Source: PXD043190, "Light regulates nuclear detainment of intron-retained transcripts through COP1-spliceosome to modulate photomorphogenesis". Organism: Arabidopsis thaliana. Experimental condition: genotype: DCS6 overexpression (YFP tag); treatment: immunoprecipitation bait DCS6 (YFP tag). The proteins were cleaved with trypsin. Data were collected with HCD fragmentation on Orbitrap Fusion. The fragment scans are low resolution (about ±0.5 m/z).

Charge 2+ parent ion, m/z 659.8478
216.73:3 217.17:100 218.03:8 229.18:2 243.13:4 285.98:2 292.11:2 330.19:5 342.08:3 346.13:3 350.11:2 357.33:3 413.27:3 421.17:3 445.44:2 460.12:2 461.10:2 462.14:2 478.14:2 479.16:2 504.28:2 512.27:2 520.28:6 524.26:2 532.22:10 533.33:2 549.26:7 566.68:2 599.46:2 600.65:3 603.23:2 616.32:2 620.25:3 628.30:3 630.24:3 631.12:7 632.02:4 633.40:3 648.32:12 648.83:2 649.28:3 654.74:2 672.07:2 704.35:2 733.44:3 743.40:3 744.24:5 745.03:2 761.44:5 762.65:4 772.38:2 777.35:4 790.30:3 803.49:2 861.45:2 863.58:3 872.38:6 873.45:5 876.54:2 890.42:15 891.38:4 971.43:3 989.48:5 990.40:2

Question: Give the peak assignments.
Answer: 217.17 = y2, 330.19 = y3, 292.11 = b2, 478.14 = b4, 549.26 = b5, 648.32 = b6, 761.44 = b7, 890.42 = b8, 989.48 = b9, 346.13 = b3-NH3, 460.12 = b4-H2O, 461.10 = b4-NH3, 532.22 = b5-NH3, 630.24 = b6-H2O, 743.40 = b7-H2O, 872.38 = b8-H2O, 971.43 = b9-H2O, 733.44 = a7, 533.33 = b5-NH3 M+1, 891.38 = b8 M+1, 990.40 = b9 M+1

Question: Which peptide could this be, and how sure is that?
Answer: QYADAVIEVLPT
Conf.: 99%

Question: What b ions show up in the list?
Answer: b2, b4, b5, b6, b7, b8 and b9.